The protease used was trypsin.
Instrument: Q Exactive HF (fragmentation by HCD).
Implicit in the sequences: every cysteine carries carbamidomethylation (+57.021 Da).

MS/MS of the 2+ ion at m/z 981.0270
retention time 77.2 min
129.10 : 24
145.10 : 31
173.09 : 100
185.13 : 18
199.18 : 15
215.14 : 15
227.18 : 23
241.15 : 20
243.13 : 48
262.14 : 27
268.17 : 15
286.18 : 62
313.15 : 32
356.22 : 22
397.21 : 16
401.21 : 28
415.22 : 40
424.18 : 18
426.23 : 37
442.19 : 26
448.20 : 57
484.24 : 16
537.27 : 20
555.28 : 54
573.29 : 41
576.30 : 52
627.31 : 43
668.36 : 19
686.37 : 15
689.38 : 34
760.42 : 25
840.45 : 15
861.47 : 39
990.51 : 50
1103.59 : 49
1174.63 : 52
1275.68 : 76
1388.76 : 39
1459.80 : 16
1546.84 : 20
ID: TAIESALTALETALKGEDK
Assignment confidence: very strong, 99%
Elemental formula: C84H145N21O32; Calculated monoisotopic mass: 1960.0365 Da; Error: +1.5 ppm; Explained intensity: 79%; Cleavages seen: 15 of 18; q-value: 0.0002; Measured neutral mass: 1960.039 Da; Stretches of unproven order: T1-A2, G16-E17, D18-K19
Annotated peaks: b2 173.09, y12 1275.68, b3 286.18, y4 448.20, b6-H2O 555.28, y11 1174.63, y5 576.30, y9 990.51, y10 1103.59, int IE 243.13, b6 573.29, b4 415.22, y13 1388.76, y8 861.47, y6 689.38, a2 145.10, y2 262.14, y7 760.42, y1-H2O 129.10, y15 1546.84, b7-H2O 668.36, int AI 185.13, b5-H2O 484.24, b4-H2O 397.21, y14 1459.80, b9-H2O 840.45, b7 686.37, int LT 215.14, b3-H2O 268.17